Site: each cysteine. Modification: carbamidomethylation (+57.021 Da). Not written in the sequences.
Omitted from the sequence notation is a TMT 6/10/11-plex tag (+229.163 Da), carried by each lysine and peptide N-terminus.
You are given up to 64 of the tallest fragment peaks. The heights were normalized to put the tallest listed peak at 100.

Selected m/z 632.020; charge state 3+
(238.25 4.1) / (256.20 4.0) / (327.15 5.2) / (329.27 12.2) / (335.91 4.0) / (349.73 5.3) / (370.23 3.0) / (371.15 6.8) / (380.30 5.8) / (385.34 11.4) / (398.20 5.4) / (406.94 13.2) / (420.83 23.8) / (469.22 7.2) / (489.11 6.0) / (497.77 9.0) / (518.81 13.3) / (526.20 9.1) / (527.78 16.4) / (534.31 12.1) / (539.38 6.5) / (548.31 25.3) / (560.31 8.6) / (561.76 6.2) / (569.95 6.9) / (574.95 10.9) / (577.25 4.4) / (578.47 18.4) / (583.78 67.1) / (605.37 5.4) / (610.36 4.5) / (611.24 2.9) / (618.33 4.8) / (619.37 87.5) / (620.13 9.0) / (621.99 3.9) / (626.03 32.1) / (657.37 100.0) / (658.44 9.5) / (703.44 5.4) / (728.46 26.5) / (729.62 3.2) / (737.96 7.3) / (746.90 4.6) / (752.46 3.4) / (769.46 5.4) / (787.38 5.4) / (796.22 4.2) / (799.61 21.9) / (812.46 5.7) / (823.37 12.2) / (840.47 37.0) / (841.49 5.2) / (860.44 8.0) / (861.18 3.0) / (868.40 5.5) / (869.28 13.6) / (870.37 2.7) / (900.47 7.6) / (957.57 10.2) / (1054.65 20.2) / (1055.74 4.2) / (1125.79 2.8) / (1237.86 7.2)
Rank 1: RPQSAAPGTAAPASVQR
Certainty: near certain
Modifications: only the fixed ones
Molecular formula: C77[13C]4H137N26[15N]O25
Explained intensity: 75%
Cleavages seen: 11 of 16
Source protein: Uncharacterized protein (PAPYR_4550, A0ABQ8URY2)
Location: 496-512
Organism: Paratrimastix pyriformis
Observed mass: 1893.038 Da
Residues whose order the peaks leave open: R1-S4, S14-Q16
Labelled peaks:
* 560.31 = y5
* 657.37 = y6
* 329.27 = y6²⁺
* 728.46 = y7
* 799.61 = y8
* 900.47 = y9
* 957.57 = y10
* 1054.65 = y11
* 527.78 = y11²⁺
* 1125.79 = y12
* 349.73 = b4²⁺
* 769.46 = b5
* 840.47 = b6
* 420.83 = b6²⁺
* 497.77 = b8²⁺
* 548.31 = b9²⁺
* 583.78 = b10²⁺
* 1237.86 = b11
* 619.37 = b11²⁺
* 703.44 = b13²⁺
* 860.44 = b16²⁺
* 518.81 = y11-H2O²⁺
* 752.46 = b5-NH3
* 539.38 = b9-H2O²⁺
* 574.95 = b10-H2O²⁺
* 610.36 = b11-H2O²⁺
* 737.96 = b14-H2O²⁺
* 385.34 = b5²⁺ or y3-NH3
* 626.03 = precursor-H2O³⁺
* 658.44 = y6 13C
* 729.62 = y7 13C
* 841.49 = b6 13C
* 1055.74 = y11 13C

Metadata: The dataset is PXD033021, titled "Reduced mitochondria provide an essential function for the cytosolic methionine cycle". This one is from Paratrimastix pyriformis. Sample conditions: material: cells; tmt channels: differential centrifugation subcellular fractions (LOPIT). Peptides were produced with trypsin as the protease. Tandem mass spectra were obtained on Orbitrap Fusion by means of CID fragmentation. MS2 resolution: low (0.5 m/z tolerance).